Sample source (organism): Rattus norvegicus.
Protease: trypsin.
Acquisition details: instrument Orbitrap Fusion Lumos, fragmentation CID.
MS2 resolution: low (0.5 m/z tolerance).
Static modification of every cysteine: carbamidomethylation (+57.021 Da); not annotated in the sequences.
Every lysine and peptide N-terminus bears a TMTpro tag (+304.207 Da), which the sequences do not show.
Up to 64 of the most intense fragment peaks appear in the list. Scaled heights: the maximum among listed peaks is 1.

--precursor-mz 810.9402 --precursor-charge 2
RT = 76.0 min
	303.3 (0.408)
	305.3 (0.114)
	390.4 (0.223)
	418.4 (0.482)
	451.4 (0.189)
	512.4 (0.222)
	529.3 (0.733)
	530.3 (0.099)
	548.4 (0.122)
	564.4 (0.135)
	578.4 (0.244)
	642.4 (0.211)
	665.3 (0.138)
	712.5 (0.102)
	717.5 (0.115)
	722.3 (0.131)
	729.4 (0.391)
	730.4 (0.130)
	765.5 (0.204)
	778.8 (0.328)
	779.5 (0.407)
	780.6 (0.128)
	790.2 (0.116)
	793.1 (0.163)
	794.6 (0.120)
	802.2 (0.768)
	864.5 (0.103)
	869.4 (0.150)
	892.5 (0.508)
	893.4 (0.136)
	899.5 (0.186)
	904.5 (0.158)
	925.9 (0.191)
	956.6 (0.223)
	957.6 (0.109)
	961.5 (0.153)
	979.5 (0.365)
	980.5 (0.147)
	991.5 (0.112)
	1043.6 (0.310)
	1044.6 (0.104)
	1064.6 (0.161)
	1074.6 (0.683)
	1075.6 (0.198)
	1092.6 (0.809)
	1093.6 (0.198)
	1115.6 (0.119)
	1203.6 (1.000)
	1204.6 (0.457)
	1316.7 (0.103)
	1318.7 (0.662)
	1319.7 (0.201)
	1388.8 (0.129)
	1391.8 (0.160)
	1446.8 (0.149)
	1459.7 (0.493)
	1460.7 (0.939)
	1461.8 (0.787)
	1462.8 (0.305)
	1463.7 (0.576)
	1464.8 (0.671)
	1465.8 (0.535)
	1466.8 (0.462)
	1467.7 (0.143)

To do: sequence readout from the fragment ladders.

The precursor m/z of 810.9402 at charge 2+ translates to a neutral mass of 1619.866 Da.

The y ladder begins at 19.018 (water plus a proton) and is read from the C-terminus:
y2 303.3: +284.3 = perhaps F + H, or H + M(+15.99), or Q + R (order unknown)
y4 529.3: +226.0 = perhaps E + P, or L/I + L/I (order unknown)
y5 642.4: +113.1 = L/I
y6 729.4: +87.0 = S
y8 899.5: +170.1 = perhaps A + V, or G + L/I (order unknown)
y9 956.6: +57.1 = G
y10 1043.6: +87.0 = S
y11 1203.6: +160.0 = C(+57.02)
What is left from the last y ion to MH+: 417.3 = L/I with the terminal +304.21

b ladder, starting at 1.007 for a proton, read from the N-terminus:
b1 418.4: +417.4 = L/I with the terminal +304.21
b2 578.4: +160.0 = C(+57.02)
b3 665.3: +86.9 = S
b4 722.3: +57.0 = G
b5 779.5: +57.2 = G
b6 892.5: +113.0 = L/I
b7 979.5: +87.0 = S
b8 1092.6: +113.1 = L/I
b10 1318.7: +226.1 = perhaps E + P, or L/I + L/I (order unknown)
b11 1446.8: +128.1 = Q
Final b -> MH+ less water: 156.1 = R

The steps fix LCSGGLSL{226.1}QR, where a mass stands for residues that they leave open. L stands for leucine or isoleucine, which have the same mass.

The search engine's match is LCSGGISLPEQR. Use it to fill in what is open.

PE accounts for the 226.1 gap (calc. 226.095).
Peptide mass: 1619.863 Da (calculated).

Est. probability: 0.99
Annotation:
y2 +QR	303.3
y4 +PE	529.3
y5 +L	642.4
y6 +S	729.4
y8 +GI	899.5
y9 +G	956.6
y10 +S	1043.6
y11 +C	1203.6
b1 +L	418.4
b2 +C	578.4
b3 +S	665.3
b4 +G	722.3
b5 +G	779.5
b6 +I	892.5
b7 +S	979.5
b8 +L	1092.6
b10 +PE	1318.7
b11 +Q	1446.8
b7-H2O	961.5
b8-H2O	1074.6
a1	390.4
a6	864.5
a8	1064.6
parent-H2O++	802.2
y4 iso1	530.3
y6 iso1	730.4
b5 iso1	780.6
b6 iso1	893.4
y9 iso1	957.6
b7 iso1	980.5
y10 iso1	1044.6
b8-H2O iso1	1075.6
b8 iso1	1093.6
y11 iso1	1204.6
b10 iso1	1319.7